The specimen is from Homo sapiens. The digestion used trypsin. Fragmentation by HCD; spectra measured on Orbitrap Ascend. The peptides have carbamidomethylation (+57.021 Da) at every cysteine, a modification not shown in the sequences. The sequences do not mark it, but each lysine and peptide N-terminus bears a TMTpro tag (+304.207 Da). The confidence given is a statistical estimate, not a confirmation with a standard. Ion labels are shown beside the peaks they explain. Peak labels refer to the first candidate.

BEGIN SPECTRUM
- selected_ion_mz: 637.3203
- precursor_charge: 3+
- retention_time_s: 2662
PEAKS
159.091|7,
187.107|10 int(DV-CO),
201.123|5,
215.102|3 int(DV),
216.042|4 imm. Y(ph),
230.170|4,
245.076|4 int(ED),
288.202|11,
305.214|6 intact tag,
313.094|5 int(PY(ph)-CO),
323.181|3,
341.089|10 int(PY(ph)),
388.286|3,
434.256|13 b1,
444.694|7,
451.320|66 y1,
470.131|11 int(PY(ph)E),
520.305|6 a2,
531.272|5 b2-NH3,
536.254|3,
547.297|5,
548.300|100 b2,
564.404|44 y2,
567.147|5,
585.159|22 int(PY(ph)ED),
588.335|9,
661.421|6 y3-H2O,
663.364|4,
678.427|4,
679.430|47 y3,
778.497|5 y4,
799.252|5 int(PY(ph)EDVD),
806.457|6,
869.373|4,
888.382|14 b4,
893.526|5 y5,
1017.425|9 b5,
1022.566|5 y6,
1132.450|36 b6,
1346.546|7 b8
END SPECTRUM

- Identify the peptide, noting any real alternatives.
  - ENPY(ph)EDVDLK, probability 99%

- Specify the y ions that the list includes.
  y1, y2, y3, y4, y5 and y6.

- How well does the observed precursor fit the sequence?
  The theoretical m/z is 637.3195, which gives an error of +1.2 ppm.

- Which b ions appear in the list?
  b1, b2, b4, b5, b6 and b8.

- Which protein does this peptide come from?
  DENN domain-containing protein 2B (DENND2B, P78524), residues 498 to 507.